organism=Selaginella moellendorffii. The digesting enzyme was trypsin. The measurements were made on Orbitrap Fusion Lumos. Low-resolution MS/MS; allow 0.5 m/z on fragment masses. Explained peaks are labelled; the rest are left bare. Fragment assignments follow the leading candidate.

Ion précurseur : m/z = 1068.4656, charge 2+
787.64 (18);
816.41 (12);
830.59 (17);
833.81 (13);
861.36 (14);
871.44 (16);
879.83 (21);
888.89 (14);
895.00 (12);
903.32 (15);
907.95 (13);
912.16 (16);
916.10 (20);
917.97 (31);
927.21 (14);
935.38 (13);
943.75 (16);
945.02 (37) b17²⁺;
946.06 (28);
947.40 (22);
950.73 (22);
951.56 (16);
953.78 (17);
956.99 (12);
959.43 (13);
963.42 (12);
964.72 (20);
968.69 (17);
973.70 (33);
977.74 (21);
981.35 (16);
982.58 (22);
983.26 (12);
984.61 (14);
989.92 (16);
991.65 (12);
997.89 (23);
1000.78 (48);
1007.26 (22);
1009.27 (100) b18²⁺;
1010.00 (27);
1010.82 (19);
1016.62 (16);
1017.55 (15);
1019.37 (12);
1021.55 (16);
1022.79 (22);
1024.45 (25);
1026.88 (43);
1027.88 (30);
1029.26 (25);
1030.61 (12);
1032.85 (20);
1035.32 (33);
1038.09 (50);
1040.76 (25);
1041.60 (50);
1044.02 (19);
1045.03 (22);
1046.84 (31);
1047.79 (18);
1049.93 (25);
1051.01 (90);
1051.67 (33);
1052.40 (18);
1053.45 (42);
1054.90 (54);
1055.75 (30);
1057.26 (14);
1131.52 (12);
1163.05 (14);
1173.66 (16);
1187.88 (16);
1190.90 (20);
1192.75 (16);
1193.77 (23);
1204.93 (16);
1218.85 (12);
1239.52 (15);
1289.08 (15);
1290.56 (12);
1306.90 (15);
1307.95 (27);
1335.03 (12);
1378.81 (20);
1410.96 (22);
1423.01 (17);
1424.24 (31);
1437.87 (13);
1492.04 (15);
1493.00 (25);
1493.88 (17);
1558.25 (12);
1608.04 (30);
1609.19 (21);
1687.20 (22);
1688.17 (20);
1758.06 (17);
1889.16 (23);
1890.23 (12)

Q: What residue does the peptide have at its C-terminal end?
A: Threonine, symbol T.

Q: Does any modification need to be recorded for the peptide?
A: None to report.

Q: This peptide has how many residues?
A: 19 residues in total.

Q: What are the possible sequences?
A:
1) SAQELDADLENYHAEAMQT [0.98]

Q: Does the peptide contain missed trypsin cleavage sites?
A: Zero.

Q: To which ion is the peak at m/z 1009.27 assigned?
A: mz=1009.27; ion=b18²⁺; description=the first 18 residues (SAQELDADLENYHAEAMQ), charge 2+

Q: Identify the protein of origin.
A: RRM domain-containing protein (SELMODRAFT_87004, D8R7W2), residues 220 to 238.

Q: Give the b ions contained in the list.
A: b17 and b18.